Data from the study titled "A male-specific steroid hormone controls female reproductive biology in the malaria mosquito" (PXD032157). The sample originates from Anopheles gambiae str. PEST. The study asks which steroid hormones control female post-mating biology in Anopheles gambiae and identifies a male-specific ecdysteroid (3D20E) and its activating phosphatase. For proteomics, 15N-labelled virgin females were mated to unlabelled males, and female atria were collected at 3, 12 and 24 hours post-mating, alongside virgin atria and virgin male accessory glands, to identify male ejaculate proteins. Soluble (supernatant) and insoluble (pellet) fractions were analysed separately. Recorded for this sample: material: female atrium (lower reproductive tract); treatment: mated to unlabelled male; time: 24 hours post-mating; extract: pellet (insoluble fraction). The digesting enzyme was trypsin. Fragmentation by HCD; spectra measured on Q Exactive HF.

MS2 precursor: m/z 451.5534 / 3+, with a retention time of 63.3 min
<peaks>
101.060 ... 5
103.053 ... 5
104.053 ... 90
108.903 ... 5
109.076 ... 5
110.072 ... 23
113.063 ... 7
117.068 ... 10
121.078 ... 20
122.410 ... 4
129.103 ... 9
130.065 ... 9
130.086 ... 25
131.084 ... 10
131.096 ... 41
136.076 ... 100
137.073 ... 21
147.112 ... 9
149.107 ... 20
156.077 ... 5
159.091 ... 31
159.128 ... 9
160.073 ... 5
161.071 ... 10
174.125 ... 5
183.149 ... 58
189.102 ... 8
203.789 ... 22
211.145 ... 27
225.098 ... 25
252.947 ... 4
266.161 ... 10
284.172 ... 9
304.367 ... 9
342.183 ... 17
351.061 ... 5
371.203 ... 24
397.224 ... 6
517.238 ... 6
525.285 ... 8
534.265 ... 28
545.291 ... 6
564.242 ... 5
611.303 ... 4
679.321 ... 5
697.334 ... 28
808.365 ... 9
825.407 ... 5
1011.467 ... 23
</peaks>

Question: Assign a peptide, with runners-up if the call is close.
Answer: MPLWQYYSHK (almost certain)

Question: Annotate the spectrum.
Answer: {"147.112": "y1+", "284.172": "y2+", "371.203": "y3+", "534.265": "y4+", "697.334": "y5+", "1011.467": "y7+", "611.303": "y9++", "342.183": "b3+", "129.103": "y1-H2O+", "130.086": "y1-NH3+", "266.161": "y2-H2O+", "517.238": "y4-NH3+", "679.321": "y5-H2O+", "808.365": "y6-NH3+", "183.149": "int PL-CO", "211.145": "int PL", "225.098": "int SH", "397.224": "int PLW", "104.053": "imm. M", "110.072": "imm. H", "136.076": "imm. Y", "159.091": "imm. W"}

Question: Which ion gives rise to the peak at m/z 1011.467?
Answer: The annotation at m/z 1011.467 is y7+, which stands for the last 7 residues (WQYYSHK), charge 1+.